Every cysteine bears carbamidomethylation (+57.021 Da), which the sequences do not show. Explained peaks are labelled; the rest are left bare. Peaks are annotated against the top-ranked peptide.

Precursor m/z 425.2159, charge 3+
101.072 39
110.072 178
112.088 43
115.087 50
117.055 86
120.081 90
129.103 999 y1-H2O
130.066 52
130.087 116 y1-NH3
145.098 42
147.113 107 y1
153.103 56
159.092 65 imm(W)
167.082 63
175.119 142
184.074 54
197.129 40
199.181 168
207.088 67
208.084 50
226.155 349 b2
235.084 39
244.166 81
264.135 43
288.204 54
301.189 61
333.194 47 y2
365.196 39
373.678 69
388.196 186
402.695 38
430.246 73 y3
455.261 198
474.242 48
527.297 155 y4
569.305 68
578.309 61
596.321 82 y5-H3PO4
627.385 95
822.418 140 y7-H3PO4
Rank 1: KPKPES[Phospho]PPWK
Assignment confidence: 99%
Modified residues: phosphorylation on S6 | Theoretical neutral mass: 1272.6268 Da | Error: -0.7 ppm | Matched intensity: 48% | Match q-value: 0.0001 | Source protein: Helicase swr-1 (crf1-1, Q7S133)

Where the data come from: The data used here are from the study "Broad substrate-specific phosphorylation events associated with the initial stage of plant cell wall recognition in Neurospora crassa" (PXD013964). The origin of the sample is Neurospora crassa. Conditions of this sample: strain: FGSC 2489; genotype: wild type; medium: Vogel's salts, pre-grown on 2% sucrose; treatment: D-galacturonic acid + L-rhamnose; dose: 1 mM each; time: 2 minute; extract: IMAC phosphopeptide enrichment. The proteins underwent trypsin digestion. Instrument | Q Exactive.